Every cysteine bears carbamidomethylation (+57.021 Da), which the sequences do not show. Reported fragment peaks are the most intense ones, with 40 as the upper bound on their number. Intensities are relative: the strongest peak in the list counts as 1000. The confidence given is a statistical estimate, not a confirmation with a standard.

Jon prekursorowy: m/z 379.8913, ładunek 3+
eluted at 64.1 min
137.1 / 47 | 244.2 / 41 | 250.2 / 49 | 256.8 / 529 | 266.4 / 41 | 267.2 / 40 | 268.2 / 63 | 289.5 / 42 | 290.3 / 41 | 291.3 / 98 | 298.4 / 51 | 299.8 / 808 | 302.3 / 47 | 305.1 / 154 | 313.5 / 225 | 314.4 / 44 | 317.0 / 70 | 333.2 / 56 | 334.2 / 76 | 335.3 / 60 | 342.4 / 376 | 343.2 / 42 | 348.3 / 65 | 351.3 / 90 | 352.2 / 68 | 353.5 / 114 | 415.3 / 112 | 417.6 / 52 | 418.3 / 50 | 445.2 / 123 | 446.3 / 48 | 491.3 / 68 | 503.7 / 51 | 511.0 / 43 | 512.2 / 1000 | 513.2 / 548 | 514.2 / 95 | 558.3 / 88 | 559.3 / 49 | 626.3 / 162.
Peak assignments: 302.3 -> y2; 415.3 -> y3; 512.2 -> y4; 256.8 -> y4^2; 626.3 -> b5; 313.5 -> y5^2 or b5^2; 353.5 -> b6-H2O^2 or b6-NH3^2
Putative peptide: MR[+10.0083]TNLPIFK[+8.0142] (firm, 99%)
Modifications: a heavy SILAC label on R2 and a heavy SILAC label on K9 | Matched intensity: 38% | Protein: Sorting nexin-12 (SNX12, Q9UMY4) | Organism: Homo sapiens

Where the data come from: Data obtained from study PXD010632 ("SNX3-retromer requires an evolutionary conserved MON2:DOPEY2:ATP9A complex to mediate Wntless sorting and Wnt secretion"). The sample was sourced from Homo sapiens. Experimental condition: strain: RPE-1; material: cell lysate; extract: GFP nanotrap immunoprecipitation; silac channels: GFP (light), GFP-SNX3 (medium), GFP-SNX12 (heavy). The enzyme used for digestion was trypsin. Which instrument and fragmentation? LTQ Orbitrap Velos and CID. Fragment tolerance: 0.5 m/z.